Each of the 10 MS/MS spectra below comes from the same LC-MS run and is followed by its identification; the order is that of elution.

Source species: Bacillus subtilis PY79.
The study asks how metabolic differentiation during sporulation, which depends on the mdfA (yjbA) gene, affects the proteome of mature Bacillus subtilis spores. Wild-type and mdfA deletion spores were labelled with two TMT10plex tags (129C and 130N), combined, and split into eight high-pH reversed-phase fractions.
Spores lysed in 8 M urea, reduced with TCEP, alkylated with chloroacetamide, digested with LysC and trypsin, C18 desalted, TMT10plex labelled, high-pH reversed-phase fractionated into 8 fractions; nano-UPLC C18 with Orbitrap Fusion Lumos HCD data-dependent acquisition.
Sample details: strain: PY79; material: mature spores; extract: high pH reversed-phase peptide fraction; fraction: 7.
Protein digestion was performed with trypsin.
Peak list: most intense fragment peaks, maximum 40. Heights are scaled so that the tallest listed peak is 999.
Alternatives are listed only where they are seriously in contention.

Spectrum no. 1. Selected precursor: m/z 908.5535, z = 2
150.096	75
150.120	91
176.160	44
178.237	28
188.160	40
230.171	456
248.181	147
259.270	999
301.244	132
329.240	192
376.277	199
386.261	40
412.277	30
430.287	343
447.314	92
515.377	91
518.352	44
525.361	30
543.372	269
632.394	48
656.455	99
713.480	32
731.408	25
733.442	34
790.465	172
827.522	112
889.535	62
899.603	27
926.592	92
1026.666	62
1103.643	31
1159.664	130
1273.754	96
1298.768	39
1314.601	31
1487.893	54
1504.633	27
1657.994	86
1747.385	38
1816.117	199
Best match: (+229.16)-VTIIGGGVVGTNAAK(+229.16) picked at isotope +1, 0.90
Theoretical neutral mass: 1814.1031 Da; Matched intensity: 55%; Protein's organism: Bacillus subtilis
Peak identities: 376.277 [y1]; 447.314 [y2]; 518.352 [y3]; 632.394 [y4]; 733.442 [y5]; 790.465 [y6]; 889.535 [y7]; 1159.664 [y11]; 329.240 [b1]; 430.287 [b2]; 543.372 [b3]; 656.455 [b4]; 713.480 [b5]; 827.522 [b7]; 926.592 [b8]; 412.277 [b2-H2O]; 525.361 [b3-H2O]; 301.244 [a1]; 515.377 [a3]; 230.171 [intact tag]

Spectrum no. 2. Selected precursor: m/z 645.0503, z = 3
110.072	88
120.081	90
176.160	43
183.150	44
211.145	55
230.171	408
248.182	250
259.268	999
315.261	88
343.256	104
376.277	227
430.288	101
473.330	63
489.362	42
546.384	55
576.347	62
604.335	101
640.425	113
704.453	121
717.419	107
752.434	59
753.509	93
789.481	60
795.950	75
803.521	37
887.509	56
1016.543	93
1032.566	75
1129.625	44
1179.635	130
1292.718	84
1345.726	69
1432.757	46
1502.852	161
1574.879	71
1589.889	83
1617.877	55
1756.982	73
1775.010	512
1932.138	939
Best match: (+229.16)-LSPLLFGGEQERK(+229.16) picked at isotope +1, 0.99
Theoretical neutral mass: 1931.1246 Da; Matched intensity: 46%; Protein's organism: Bacillus subtilis
Peak identities: 376.277 [y1]; 789.481 [y4]; 1032.566 [y7]; 1179.635 [y8]; 1292.718 [y9]; 1502.852 [y11]; 1589.889 [y12]; 343.256 [b1]; 430.288 [b2]; 640.425 [b4]; 753.509 [b5]; 315.261 [a1]; 1932.138 [precursor]; 120.081 [imm F]; 230.171 [intact tag]

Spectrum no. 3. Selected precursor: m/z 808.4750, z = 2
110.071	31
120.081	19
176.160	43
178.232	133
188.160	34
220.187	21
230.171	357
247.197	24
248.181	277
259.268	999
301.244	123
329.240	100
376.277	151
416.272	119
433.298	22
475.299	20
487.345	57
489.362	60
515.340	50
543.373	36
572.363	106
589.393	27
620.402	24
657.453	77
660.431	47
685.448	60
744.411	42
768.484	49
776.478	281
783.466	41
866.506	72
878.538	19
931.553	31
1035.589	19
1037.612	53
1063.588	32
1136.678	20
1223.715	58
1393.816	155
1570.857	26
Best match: (+229.16)-VSVGIM(+15.99)YMIK(+229.16) picked at isotope +1, 0.99
Theoretical neutral mass: 1613.9291 Da; Matched intensity: 38%; Protein's organism: Bacillus subtilis
Peak identities: 376.277 [y1]; 489.362 [y2]; 620.402 [y3]; 783.466 [y4]; 329.240 [b1]; 416.272 [b2]; 515.340 [b3]; 572.363 [b4]; 685.448 [b5]; 866.506 [y5-CH4SO]; 768.484 [b6-CH4SO]; 931.553 [b7-CH4SO]; 301.244 [a1]; 487.345 [a3]; 657.453 [a5]; 230.171 [intact tag]

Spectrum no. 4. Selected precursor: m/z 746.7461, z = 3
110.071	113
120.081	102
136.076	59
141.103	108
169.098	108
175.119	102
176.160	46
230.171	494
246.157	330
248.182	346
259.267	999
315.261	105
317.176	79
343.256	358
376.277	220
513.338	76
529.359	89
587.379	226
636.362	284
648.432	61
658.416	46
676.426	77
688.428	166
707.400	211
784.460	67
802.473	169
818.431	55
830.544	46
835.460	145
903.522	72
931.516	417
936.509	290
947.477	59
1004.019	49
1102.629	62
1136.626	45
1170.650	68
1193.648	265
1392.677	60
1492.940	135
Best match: (+229.16)-IPFTNELGSLTQAPNHLR picked at isotope +1, 0.99
Theoretical neutral mass: 2236.2167 Da; Matched intensity: 58%; Protein's organism: Bacillus subtilis
Peak identities: 175.119 [y1]; 636.362 [y5]; 707.400 [y6]; 835.460 [y7]; 936.509 [y8]; 1136.626 [y10]; 1193.648 [y11]; 343.256 [b1]; 587.379 [b3]; 688.428 [b4]; 802.473 [b5]; 931.516 [b6]; 818.431 [y7-NH3]; 784.460 [b5-H2O]; 1170.650 [b9-H2O]; 315.261 [a1]; 903.522 [a6]; 141.103 [AP-CO internal]; 169.098 [AP internal]; 110.071 [imm H]; 120.081 [imm F]; 230.171 [intact tag]

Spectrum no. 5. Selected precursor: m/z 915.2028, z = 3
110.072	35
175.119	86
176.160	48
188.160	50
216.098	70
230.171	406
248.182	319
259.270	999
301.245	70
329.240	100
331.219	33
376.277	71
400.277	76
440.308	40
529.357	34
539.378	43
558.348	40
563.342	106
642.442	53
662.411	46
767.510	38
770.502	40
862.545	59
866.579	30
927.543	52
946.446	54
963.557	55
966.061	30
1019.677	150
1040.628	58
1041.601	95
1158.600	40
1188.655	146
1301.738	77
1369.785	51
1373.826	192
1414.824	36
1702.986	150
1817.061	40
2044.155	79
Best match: (+229.16)-VAYVK(+229.16)PAADLTDLNNVIVVNR picked at isotope +1, 0.99
Theoretical neutral mass: 2741.5845 Da; Matched intensity: 39%; Protein's organism: Bacillus subtilis
Peak identities: 175.119 [y1]; 927.543 [y8]; 1040.628 [y9]; 1369.785 [y12]; 329.240 [b1]; 400.277 [b2]; 563.342 [b3]; 662.411 [b4]; 1019.677 [b5]; 1373.826 [b9]; 1702.986 [b12]; 2044.155 [b15]; 301.245 [a1]; 230.171 [intact tag]

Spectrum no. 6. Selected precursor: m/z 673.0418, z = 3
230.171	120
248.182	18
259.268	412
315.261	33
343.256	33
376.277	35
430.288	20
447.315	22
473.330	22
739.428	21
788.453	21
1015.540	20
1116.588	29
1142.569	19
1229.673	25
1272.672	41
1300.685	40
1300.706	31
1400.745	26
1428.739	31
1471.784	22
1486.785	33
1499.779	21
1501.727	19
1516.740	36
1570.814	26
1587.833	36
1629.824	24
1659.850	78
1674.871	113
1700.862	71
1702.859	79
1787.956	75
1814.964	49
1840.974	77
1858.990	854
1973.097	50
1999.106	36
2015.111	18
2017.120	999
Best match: (+229.16)-LSTWALTFEQAAAK(+229.16) plus a sodium ion in place of a proton (+21.982 Da), site not determined, 0.90
Protein's organism: Bacillus subtilis
Peak identities: 376.277 [y1]; 447.315 [y2]; 1015.540 [y7]; 1116.588 [y8]; 1229.673 [y9]; 1300.706 [y10]; 1486.785 [y11]; 1587.833 [y12]; 1674.871 [y13]; 343.256 [b1]; 430.288 [b2]; 788.453 [b5]; 1300.685 [b9]; 1428.739 [b10]; 1499.779 [b11]; 1570.814 [b12]; 315.261 [a1]; 1400.745 [a10]; 1471.784 [a11]; 2017.120 [precursor]; 230.171 [intact tag]

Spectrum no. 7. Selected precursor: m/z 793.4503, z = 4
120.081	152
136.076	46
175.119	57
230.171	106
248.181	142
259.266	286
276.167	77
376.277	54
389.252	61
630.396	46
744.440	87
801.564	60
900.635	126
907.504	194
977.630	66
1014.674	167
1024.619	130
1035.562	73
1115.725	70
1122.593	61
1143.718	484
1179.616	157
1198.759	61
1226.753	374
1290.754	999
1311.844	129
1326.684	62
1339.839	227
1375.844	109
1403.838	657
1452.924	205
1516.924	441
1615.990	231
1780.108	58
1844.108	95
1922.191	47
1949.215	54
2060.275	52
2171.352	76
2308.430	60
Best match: (+229.16)-TK(+229.16)LVNEM(+15.99)ILVLDFGSQYNQLITR picked at isotope +1, 0.99
Theoretical neutral mass: 3168.7623 Da; Matched intensity: 83%; Protein's organism: Bacillus subtilis
Peak identities: 175.119 [y1]; 276.167 [y2]; 389.252 [y3]; 630.396 [y5]; 744.440 [y6]; 907.504 [y7]; 1035.562 [y8]; 1122.593 [y9]; 1179.616 [y10]; 1326.684 [y11]; 801.564 [b3]; 900.635 [b4]; 1014.674 [b5]; 1143.718 [b6]; 1290.754 [b7]; 1403.838 [b8]; 1516.924 [b9]; 1615.990 [b10]; 1844.108 [b12]; 1226.753 [b7-CH4SO]; 1339.839 [b8-CH4SO]; 1452.924 [b9-CH4SO]; 1780.108 [b12-CH4SO]; 1115.725 [a6]; 1375.844 [a8]; 120.081 [imm F]; 136.076 [imm Y]; 230.171 [intact tag]

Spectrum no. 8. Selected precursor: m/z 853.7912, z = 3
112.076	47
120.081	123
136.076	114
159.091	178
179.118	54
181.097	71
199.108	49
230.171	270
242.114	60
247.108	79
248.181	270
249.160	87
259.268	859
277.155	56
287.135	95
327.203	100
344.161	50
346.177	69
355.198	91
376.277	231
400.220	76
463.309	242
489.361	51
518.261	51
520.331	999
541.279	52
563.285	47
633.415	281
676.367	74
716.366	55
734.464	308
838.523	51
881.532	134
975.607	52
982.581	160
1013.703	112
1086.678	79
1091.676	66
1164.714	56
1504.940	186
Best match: LYTANIPTYPSGLWTFTIGSK(+229.16), 0.99
Theoretical neutral mass: 2558.3624 Da; Matched intensity: 62%; Protein's organism: Bacillus subtilis
Peak identities: 376.277 [y1]; 463.309 [y2]; 520.331 [y3]; 633.415 [y4]; 734.464 [y5]; 881.532 [y6]; 982.581 [y7]; 277.155 [b2]; 563.285 [b5]; 676.367 [b6]; 249.160 [a2]; 181.097 [PT-H2O internal]; 199.108 [PT internal]; 242.114 [PSG internal]; 287.135 [TAN internal]; 355.198 [PSGL internal]; 400.220 [TANI internal]; 541.279 [PSGLW internal]; 120.081 [imm F]; 136.076 [imm Y]; 159.091 [imm W]; 230.171 [intact tag]

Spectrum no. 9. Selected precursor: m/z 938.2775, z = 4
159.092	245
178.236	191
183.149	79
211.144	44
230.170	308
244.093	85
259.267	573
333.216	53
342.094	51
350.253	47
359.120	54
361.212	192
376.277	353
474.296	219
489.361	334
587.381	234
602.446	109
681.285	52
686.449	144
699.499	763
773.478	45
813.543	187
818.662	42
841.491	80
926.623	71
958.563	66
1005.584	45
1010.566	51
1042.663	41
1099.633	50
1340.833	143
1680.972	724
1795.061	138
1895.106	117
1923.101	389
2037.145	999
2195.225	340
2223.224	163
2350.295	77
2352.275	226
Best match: (+229.16)-MIIVSGQLLRPQDIENWQIDQDLNPLLK(+229.16) picked at isotope +2, 0.90
Theoretical neutral mass: 3747.0799 Da; Matched intensity: 81%; Protein's organism: Bacillus subtilis
Peak identities: 376.277 [y1]; 489.361 [y2]; 602.446 [y3]; 699.499 [y4]; 350.253 [y4++]; 813.543 [y5]; 926.623 [y6]; 361.212 [b1]; 474.296 [b2]; 587.381 [b3]; 686.449 [b4]; 773.478 [b5]; 958.563 [b7]; 1340.833 [b10]; 1680.972 [b13]; 1923.101 [b15]; 2037.145 [b16]; 2223.224 [b17]; 1010.566 [b16-NH3++]; 333.216 [a1]; 1895.106 [a15]; 2195.225 [a17]; 183.149 [PL-CO internal]; 211.144 [PL internal]; 244.093 [QD internal]; 359.120 [DQD internal]; 159.092 [imm W]; 230.170 [intact tag]

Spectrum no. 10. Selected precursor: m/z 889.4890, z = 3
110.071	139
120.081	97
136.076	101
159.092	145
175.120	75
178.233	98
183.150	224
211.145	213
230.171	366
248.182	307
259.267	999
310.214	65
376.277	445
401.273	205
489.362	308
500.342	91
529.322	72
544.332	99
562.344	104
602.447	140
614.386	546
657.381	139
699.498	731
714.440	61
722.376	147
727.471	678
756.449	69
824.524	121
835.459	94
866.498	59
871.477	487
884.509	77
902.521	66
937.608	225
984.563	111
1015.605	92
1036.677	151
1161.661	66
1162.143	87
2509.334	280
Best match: (+229.16)-SNLIGTSLFGDGIAAALLC(+57.02)GEK(+229.16) picked at isotope +1, 0.90
Theoretical neutral mass: 2664.4562 Da; Matched intensity: 22%
Peak identities: 376.277 [y1]; 562.344 [y3]; 722.376 [y4]; 835.459 [y5]; 1161.661 [y9]; 544.332 [b3]; 714.440 [b5]; 902.521 [b7]; 1015.605 [b8]; 657.381 [y11-H2O++]; 884.509 [b7-H2O]; 120.081 [imm F]; 230.171 [intact tag]